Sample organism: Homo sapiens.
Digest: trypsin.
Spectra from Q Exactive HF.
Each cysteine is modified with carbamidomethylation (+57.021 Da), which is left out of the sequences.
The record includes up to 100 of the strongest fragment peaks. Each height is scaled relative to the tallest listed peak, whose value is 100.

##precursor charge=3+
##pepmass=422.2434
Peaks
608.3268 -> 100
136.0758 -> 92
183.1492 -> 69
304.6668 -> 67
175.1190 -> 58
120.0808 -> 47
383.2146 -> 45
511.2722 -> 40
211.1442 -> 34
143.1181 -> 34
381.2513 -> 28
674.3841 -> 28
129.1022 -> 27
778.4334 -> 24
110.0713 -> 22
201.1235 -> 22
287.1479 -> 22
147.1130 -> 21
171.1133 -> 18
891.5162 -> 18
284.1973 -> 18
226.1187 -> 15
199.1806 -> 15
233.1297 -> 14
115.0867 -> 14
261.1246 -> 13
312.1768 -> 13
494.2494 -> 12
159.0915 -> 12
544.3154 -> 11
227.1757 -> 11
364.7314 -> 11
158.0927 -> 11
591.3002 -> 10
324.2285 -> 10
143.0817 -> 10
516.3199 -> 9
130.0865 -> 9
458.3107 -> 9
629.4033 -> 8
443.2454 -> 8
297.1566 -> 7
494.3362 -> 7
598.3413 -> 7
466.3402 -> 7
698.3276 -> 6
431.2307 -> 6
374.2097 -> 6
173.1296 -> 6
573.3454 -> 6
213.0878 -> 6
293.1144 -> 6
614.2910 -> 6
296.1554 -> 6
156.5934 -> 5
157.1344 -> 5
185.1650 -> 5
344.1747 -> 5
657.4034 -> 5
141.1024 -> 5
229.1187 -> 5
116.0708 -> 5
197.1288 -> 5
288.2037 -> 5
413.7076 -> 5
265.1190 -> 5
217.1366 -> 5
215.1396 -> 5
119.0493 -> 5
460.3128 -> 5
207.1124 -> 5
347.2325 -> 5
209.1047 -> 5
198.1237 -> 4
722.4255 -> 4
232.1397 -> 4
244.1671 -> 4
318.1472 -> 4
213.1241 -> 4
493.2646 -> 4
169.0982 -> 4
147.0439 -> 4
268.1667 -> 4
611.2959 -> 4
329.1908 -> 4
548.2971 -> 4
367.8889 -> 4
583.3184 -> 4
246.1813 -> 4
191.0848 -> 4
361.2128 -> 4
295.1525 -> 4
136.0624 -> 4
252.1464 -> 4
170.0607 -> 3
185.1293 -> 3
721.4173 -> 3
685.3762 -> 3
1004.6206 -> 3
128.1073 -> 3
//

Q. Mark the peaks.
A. 110.07 -> imm H; 136.08 -> imm Y; 143.12 -> internal-LG-CO; 156.59 -> y(2) 2+; 158.09 -> y(1)-NH3; 171.11 -> internal-LG; 175.12 -> y(1); 183.15 -> internal-PI-CO; 198.12 -> internal-PQ-CO; 199.18 -> internal-IL-CO; 209.10 -> internal-AH; 211.14 -> internal-PI; 226.12 -> internal-PQ; 227.18 -> internal-IL; 233.13 -> a(2); 261.12 -> b(2); 268.17 -> internal-GIP; 284.20 -> internal-ILG; 295.15 -> y(2)-NH3; 296.16 -> y(5)-NH3 2+; 297.16 -> internal-PQA; 304.67 -> y(5) 2+; 312.18 -> y(2); 324.23 -> internal-PIL; 361.21 -> y(6) 2+; 367.89 -> y(10) 3+; 374.21 -> b(3); 381.25 -> internal-PILG; 383.21 -> y(3); 493.26 -> y(4)-H2O; 494.25 -> y(4)-NH3; 494.34 -> internal-PILGI; 511.27 -> y(4); 516.32 -> a(5); 544.32 -> b(5); 591.30 -> y(5)-NH3; 608.33 -> y(5); 629.40 -> a(6); 657.40 -> b(6); 721.42 -> y(6); 778.43 -> y(7); 891.52 -> y(8)

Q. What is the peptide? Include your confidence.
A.
1. YPILGIPQAHR (confidence 0.99)